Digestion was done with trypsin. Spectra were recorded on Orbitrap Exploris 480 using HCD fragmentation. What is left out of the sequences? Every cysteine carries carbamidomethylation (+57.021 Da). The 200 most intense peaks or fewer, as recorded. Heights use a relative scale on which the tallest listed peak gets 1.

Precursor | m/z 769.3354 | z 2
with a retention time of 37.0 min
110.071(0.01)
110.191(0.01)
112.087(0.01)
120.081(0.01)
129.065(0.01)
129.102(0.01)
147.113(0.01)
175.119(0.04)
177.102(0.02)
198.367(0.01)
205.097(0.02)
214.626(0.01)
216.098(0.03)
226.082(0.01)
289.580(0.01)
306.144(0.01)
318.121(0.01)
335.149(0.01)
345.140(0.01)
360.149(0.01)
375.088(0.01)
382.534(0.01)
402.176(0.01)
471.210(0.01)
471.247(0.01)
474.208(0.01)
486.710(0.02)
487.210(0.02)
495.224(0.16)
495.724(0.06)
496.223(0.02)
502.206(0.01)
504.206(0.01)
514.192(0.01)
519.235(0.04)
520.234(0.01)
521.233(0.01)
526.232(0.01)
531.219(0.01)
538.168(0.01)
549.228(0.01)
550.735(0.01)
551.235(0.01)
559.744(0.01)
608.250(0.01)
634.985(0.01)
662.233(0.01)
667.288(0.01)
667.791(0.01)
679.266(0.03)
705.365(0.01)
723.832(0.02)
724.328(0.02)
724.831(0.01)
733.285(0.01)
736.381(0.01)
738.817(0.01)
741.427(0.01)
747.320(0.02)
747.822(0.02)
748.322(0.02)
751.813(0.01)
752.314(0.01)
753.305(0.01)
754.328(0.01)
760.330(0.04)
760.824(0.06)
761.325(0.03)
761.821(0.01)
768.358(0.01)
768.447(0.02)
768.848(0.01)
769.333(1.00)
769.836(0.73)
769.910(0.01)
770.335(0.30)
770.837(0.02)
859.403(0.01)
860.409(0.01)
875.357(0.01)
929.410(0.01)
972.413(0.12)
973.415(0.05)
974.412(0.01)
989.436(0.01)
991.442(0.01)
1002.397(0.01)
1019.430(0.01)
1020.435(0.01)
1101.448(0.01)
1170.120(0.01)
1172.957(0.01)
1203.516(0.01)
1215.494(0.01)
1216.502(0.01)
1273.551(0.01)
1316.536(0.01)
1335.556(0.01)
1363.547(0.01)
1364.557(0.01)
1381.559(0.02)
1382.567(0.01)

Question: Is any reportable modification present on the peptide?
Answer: No, none.

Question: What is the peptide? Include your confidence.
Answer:
- GFTNEPGRCPSCR	0.99

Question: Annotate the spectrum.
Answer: 112.087 R-NH3 immonium, 120.081 F immonium, 175.119 y1, 177.102 a2, 205.097 b2, 216.098 internal TN, 306.144 b3, 318.121 y2-NH3, 335.149 y2, 345.140 internal TNE, 402.176 b4-H2O, 471.210 internal PGRC, 486.710 y8-NH3²⁺, 487.210 y8-NH3²⁺ M+1, 495.224 y8²⁺, 495.724 y8²⁺ M+1, 496.223 y8²⁺ M+2, 502.206 y4-NH3, 519.235 y4, 520.234 y4 M+1, 521.233 a5, 531.219 b5-H2O, 549.228 b5, 550.735 y9-H2O²⁺, 551.235 y9-NH3²⁺, 559.744 y9²⁺, 608.250 y10-NH3²⁺, 662.233 y5-NH3, 667.288 y11²⁺, 667.791 y11²⁺ M+1, 679.266 y5, 760.330 precursor-H2O²⁺, 760.824 precursor-NH3²⁺, 761.325 precursor-NH3²⁺ M+1, 761.821 precursor-NH3²⁺ M+2, 769.333 precursor²⁺, 769.836 precursor²⁺ M+1, 770.335 precursor²⁺ M+2, 770.837 precursor²⁺ M+3, 859.403 b8, 860.409 b8 M+1, 875.357 y7-NH3, 972.413 y8-NH3, 973.415 y8-NH3 M+1, 974.412 y8-NH3 M+2, 989.436 y8, 991.442 a9, 1002.397 b9-NH3, 1019.430 b9, 1020.435 b9 M+1, 1101.448 y9-NH3, 1203.516 b11, 1215.494 y10-NH3, 1216.502 y10-NH3 M+1, 1316.536 y11-NH3, 1335.556 a12, 1363.547 b12, 1364.557 b12 M+1

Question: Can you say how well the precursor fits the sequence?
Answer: theoretical_mz=769.3354; error=0.0 ppm.

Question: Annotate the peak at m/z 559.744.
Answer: The peak at m/z 559.744 is y9²⁺: the last 9 residues (EPGRCPSCR), charge 2+.

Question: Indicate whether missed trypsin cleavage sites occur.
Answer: n = 1; after R8.

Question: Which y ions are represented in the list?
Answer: y1, y2, y4, y5, y8, y9 and y11.